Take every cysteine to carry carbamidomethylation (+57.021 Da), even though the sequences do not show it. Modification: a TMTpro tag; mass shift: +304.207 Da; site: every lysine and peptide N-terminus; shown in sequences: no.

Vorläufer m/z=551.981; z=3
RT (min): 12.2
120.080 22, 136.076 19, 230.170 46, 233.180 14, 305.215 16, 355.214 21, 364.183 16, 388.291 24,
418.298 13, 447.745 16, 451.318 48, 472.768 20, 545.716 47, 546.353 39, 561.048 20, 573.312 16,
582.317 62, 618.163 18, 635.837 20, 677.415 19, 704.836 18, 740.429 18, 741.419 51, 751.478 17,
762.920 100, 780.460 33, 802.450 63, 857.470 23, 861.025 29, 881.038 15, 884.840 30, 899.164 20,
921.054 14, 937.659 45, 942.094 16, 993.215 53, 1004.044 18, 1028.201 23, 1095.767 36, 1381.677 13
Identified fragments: 418.298: b1; 546.353: b2; 780.460: b4; 136.076: imm Y; 305.215: intact tag
Potential peptides:
#1 LQYAIISEAWR 0.90
PTMs: only the fixed ones
Calculated mass: 1652.9211 Da
Intensity explained: 10%
Cleavages seen: 3 of 10
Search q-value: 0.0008
Protein: Lambda-crystallin homolog (CRYL1, Q9Y2S2)
Protein positions: 198-208
Observed mass: 1652.921 Da
Order not fixed by the main ion series: Y3-A4, I5-R11

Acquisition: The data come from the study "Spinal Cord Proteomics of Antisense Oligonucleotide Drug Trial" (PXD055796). The sample derives from Homo sapiens. Sample details: run type: fraction series; material: spinal cord tissue; extract: high-pH reversed-phase peptide fraction; fraction: 28. Peptides were produced with trypsin as the protease. Instrument used: Orbitrap Astral. Fragmentation used: HCD.